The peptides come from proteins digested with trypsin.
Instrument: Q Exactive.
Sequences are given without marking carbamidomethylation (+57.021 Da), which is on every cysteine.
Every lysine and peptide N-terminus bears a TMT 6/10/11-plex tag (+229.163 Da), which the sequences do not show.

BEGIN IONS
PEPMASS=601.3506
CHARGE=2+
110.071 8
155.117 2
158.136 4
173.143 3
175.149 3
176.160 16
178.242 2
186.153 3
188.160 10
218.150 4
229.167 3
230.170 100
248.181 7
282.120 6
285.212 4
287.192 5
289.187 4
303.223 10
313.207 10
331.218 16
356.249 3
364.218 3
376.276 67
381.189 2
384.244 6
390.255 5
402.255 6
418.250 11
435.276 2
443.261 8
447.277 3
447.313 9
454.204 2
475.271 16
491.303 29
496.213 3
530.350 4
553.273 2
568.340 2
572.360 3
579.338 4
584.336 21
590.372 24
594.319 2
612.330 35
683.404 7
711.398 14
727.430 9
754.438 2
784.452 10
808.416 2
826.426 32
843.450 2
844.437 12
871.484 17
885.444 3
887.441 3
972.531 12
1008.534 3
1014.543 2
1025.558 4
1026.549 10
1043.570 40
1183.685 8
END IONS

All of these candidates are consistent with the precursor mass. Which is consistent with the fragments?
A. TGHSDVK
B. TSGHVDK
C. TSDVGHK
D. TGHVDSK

It is B, TSGHVDK. Matching the b and y ions to the spectrum gives 6 for A, 13 for B, 6 for C and 4 for D.

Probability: 0.99
Peak labels: whole tag 230.170 | y1 376.276 | b4 612.330 | b6 826.426 | y2 491.303 | y3 590.372 | a4 584.336 | y6 871.484 | b3 475.271 | b1 331.218 | b5 711.398 | b2 418.250 | a1 303.223 | y5 784.452 | y4 727.430 | imm(H) 110.071 | a5 683.404 | internal-SGH 282.120 | a2 390.255 | y3-H2O 572.360 | a3 447.277 | y4^2 364.218 | internal-SGHV 381.189 | b6-H2O 808.416 | b4-H2O 594.319